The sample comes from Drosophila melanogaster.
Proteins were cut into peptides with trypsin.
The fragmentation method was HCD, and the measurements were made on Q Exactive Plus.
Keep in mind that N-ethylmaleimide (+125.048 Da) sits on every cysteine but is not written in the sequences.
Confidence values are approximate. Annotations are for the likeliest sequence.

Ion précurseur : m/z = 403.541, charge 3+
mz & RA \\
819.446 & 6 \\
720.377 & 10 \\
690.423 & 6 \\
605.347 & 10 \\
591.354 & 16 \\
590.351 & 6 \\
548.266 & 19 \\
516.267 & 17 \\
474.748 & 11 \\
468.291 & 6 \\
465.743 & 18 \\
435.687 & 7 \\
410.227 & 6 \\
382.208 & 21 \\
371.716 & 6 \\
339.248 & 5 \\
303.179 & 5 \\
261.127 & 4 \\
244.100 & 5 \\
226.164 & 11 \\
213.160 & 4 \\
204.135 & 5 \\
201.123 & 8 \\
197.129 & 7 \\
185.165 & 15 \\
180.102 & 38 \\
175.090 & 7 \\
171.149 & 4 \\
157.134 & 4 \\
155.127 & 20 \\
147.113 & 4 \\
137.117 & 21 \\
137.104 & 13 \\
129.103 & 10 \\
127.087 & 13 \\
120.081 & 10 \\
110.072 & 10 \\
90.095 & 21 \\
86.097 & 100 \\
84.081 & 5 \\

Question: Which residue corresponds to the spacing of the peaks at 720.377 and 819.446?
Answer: gap=99.069; residue=valine (V); residue mass=99.068

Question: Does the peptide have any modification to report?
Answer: Affirmative: oxidation on M2 and a heavy SILAC label on K10.

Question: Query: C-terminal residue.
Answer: Lysine (K).

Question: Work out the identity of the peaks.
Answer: y1 +K[Label:13C(6)15N(2)] 155.127; y2 +A 226.164; y3 +I 339.248; y4 +E 468.291; y5 +H 605.347; y5 2+ 303.179; y6 +D 720.377; y7 +V 819.446; y7 2+ 410.227; y8 2+ +E 474.748; y9 2+ +M[Oxidation] 548.266; b2 +LM[Oxidation] 261.127; b7 2+ 435.687; y1-H2O 137.117; y8-H2O 2+ 465.743; y9-CH4SO 2+ 516.267; b2-CH4SO 197.129; p-CH4SO 3+ 382.208; imm(L/I) 86.097; imm(H) 110.072

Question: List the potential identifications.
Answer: LM[Oxidation]EVDHEIAK[Label:13C(6)15N(2)]
Probability correct: 99%

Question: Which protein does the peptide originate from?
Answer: T-complex protein 1 subunit epsilon (CCT5, Q7KKI0), residues 81 to 90; the same sequence is also encoded elsewhere (other genes: 1).

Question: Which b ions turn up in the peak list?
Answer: b2 and b7.